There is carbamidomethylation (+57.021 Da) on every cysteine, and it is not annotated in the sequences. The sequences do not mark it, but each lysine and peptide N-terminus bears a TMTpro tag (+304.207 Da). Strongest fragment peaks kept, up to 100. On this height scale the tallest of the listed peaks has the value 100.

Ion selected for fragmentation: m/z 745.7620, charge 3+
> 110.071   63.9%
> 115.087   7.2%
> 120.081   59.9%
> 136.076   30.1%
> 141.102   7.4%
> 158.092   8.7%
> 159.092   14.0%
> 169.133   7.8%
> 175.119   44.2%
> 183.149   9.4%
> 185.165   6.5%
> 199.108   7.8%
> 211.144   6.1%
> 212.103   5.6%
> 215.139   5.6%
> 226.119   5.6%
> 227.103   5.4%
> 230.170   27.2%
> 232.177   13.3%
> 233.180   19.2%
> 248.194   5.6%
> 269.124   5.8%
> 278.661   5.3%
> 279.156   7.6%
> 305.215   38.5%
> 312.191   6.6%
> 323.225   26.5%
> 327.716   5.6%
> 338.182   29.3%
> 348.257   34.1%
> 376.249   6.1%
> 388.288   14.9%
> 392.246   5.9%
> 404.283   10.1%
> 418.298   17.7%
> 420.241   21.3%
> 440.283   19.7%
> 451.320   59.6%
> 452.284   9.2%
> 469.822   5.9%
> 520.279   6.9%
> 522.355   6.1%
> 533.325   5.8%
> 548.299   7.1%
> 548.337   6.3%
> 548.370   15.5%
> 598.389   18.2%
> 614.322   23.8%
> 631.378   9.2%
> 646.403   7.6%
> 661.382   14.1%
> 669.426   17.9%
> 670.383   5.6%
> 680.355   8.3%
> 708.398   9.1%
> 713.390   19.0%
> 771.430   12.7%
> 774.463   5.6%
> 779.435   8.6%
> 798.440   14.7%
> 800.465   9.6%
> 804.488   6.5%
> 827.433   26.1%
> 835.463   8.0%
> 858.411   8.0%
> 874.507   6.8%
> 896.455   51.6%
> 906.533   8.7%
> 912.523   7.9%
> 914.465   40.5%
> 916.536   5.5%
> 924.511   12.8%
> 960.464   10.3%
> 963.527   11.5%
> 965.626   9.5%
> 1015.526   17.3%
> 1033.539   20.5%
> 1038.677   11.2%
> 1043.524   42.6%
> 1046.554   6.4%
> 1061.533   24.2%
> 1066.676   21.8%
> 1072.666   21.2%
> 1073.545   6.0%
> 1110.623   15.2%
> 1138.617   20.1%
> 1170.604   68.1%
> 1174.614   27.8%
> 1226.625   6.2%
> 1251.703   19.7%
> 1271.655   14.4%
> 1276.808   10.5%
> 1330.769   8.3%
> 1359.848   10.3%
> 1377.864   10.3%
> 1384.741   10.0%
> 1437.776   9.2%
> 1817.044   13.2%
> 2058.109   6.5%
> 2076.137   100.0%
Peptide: DKLTPITIFMEYR - 99%
Formula: C91[13C]14H169N19[15N]4O27S; Calculated monoisotopic mass: 2234.2630 Da; Precursor mass error: +0.5 ppm; Explained intensity: 19%; Protein's organism: Rattus norvegicus; Neutral mass: 2234.264 Da
Interpreted peaks:
- 120.081: Imm-F
- 175.119: y(1)
- 305.215: cleaved tag
- 136.076: Imm-Y
- 338.182: y(2)
- 1066.676: b(4)
- 420.241: b(1)
- 1038.677: a(4)
- 1276.808: b(6)
- 1359.848: b(7)-H2O
- 1377.864: b(7)
- 965.626: b(3)
- 158.092: y(1)-NH3
- 858.411: y(6)
- 392.246: a(1)

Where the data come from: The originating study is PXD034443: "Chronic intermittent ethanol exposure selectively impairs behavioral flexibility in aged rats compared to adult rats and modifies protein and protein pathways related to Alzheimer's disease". The biological source of the sample is Rattus norvegicus. Experimental condition: material: hippocampus; time: aged (70 weeks old at start); tmt mix: ethanol gavage and water gavage rats; fraction: 18. The protease used was trypsin. The instrument used was Q Exactive HF.